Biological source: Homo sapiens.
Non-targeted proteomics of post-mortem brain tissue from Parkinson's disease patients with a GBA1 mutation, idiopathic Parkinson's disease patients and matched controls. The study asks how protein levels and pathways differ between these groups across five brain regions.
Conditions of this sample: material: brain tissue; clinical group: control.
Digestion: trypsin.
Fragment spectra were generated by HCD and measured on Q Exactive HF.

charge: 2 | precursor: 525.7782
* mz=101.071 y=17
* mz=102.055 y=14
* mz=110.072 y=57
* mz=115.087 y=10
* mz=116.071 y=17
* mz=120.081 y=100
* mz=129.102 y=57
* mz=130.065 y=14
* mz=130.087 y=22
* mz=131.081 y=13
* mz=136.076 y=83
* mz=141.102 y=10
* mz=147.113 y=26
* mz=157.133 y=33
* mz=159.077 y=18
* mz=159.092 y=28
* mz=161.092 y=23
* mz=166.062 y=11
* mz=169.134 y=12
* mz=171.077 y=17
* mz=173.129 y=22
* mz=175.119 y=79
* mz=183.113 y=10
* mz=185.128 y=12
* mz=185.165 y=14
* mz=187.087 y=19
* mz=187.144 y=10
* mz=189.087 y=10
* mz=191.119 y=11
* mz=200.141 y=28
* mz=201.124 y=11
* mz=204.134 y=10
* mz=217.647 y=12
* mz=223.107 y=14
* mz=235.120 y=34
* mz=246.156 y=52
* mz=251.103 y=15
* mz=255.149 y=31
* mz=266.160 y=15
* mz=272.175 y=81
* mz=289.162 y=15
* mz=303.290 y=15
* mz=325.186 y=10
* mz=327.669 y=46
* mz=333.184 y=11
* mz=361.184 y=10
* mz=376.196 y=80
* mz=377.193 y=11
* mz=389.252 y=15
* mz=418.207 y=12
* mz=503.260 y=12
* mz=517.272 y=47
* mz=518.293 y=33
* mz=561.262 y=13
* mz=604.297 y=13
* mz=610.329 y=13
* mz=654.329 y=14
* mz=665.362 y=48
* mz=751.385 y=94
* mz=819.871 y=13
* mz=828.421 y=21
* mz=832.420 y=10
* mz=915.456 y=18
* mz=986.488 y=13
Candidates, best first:
1. WIPHVENR: 99%
PTMs: none
Error: +1.1 ppm
Bond coverage: 6 of 7
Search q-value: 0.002
Protein: Secretogranin-2 (SCG2, P13521)
Precursor neutral mass: 1049.542 Da
Termini: one end was not made by the enzyme
Order not shown by the fragments: W1-I2
Labelled peaks: 175.119 [y1] | 289.162 [y2] | 418.207 [y3] | 517.272 [y4] | 654.329 [y5] | 327.669 [y5²⁺] | 751.385 [y6] | 376.196 [y6²⁺] | 272.175 [a2] | 102.055 [immonium E] | 110.072 [immonium H] | 159.092 [immonium W]